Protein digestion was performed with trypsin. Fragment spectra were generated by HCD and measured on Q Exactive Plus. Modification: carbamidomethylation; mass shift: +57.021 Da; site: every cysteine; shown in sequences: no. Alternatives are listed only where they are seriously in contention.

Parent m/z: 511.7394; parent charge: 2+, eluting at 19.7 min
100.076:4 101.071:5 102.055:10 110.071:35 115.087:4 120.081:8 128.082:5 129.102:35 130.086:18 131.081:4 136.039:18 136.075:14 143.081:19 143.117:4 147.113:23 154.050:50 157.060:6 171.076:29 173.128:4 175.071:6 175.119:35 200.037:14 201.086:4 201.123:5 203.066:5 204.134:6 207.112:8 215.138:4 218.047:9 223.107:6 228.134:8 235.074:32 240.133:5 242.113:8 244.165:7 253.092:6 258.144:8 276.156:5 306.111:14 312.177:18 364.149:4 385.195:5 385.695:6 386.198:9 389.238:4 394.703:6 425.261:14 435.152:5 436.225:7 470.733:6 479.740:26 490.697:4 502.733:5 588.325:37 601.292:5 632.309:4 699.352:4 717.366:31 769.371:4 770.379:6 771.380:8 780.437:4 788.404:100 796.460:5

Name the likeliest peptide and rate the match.
SM(+15.99)AEYIHR
ID confidence: very high, 99%
Close rivals: none in contention

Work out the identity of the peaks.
{"102.055": "E immonium", "110.071": "H immonium", "136.075": "Y immonium", "171.076": "b(2)-CH4SO", "175.119": "y(1)", "201.086": "AE internal", "235.074": "b(2)", "242.113": "b(3)-CH4SO", "306.111": "b(3)", "312.177": "y(2)", "364.149": "AEY internal", "394.703": "y(6) 2+", "425.261": "y(3)", "435.152": "b(4)", "479.740": "prec-CH4SO 2+", "502.733": "prec-H2O 2+", "588.325": "y(4)", "699.352": "y(5)-H2O", "717.366": "y(5)", "771.380": "y(6)-NH3", "788.404": "y(6)"}

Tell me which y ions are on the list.
y1, y2, y3, y4, y5 and y6.

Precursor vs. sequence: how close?
The error is -0.8 ppm relative to the theoretical m/z of 511.7398.

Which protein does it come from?
Uncharacterized protein (AXG93_1964s1020, A0A176VV21), residues 120 to 127 (other genes whose proteins hold it: 1).

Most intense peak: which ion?
m/z 788.404 is labelled y(6), which refers to the last 6 residues (AEYIHR), charge 1+.